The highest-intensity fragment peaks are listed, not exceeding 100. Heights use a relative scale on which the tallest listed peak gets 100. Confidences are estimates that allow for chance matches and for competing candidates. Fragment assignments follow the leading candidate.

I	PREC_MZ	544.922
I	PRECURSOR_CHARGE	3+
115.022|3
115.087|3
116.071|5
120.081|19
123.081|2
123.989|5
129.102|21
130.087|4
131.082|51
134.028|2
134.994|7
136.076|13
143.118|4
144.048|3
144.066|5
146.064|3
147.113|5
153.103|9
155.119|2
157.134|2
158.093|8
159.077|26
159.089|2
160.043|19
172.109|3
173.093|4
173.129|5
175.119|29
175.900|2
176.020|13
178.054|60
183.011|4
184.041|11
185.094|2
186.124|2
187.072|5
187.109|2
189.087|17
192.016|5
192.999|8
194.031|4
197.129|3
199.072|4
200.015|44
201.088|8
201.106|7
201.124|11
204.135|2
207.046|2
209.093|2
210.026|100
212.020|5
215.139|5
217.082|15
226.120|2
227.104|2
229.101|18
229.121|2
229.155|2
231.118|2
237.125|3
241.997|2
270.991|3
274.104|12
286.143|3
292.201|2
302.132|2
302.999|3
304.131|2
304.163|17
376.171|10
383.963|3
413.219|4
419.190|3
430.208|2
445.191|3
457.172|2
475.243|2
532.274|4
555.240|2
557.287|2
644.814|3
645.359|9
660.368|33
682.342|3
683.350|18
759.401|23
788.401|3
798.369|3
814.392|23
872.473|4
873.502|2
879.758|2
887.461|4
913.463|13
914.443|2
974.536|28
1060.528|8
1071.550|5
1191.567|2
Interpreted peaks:
147.113  y1
413.219  y3
683.350  y6
814.392  y7
913.463  y8
1060.528  y9
1191.567  y10
644.814  y11++
159.077  b2
274.104  b3
129.102  y1-H2O
130.087  y1-NH3
131.082  a2
376.171  PMF internal
475.243  PMFV internal
120.081  F immonium
Interpretation: SADAPMFVMGVNHEK
Assignment confidence: 0.99
PTMs: none
Molecular formula: C70H109N19O22S2
Calculated mass: 1631.7436 Da
Matched intensity: 25%
Bond coverage: 10 of 14
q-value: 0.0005
From protein: Glyceraldehyde-3-phosphate dehydrogenase (GAPDH, P04406)
Location: 125-139
Measured neutral mass: 1631.744 Da
Order not fixed by the main ion series: S1-A2, G10-N12, H13-E14

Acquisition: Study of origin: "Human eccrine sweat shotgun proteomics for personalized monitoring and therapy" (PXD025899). This one is from Homo sapiens. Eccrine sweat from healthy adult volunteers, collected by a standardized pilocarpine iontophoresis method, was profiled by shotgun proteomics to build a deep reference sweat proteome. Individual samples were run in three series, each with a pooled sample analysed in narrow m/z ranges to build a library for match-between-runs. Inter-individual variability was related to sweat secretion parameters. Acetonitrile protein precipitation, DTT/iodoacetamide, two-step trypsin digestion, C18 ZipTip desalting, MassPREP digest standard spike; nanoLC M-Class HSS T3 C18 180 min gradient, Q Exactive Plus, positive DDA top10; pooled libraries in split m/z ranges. Conditions of this sample: material: eccrine sweat; clinical group: healthy. Proteolytic enzyme: trypsin. The experiment used Q Exactive Plus as its mass spectrometer. Fragments with a clear isotope pattern were recalculated as singly charged ions.